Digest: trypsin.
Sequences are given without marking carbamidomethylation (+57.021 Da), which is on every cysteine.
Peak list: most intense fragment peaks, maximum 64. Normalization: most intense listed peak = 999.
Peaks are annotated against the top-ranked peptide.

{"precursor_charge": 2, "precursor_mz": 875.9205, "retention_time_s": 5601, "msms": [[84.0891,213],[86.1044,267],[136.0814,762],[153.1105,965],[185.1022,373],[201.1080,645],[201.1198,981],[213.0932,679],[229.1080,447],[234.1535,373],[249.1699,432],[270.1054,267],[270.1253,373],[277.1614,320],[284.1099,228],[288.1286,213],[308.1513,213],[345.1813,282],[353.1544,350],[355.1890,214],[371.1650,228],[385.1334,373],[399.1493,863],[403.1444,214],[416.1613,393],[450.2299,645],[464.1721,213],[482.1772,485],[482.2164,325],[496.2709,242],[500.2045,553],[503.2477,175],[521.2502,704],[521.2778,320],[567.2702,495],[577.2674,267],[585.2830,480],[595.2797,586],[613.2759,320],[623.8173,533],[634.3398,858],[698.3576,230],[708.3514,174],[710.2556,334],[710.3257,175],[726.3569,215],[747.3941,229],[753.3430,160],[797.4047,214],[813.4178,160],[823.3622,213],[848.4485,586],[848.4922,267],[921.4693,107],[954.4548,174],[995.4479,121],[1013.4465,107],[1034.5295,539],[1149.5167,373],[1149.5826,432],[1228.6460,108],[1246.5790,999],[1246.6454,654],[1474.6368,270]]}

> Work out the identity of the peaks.
y2 +SK 234.1535, y4 +SE 450.2299, y5 +A 521.2502, y6 +I 634.3398, y8 +TI 848.4922, y10 +GE 1034.5295, y11 +D 1149.5826, y12 +P 1246.6454, y12^2+ 623.8173, b2 +YI 277.1614, y3-H2O 345.1813, y5-H2O 503.2477, y12-H2O 1228.6460, a2 249.1699, internal GET 288.1286, internal PDGET 500.2045, imm(Y) 136.0814

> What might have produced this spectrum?
YIPMPDGETIIASESK, probability 99%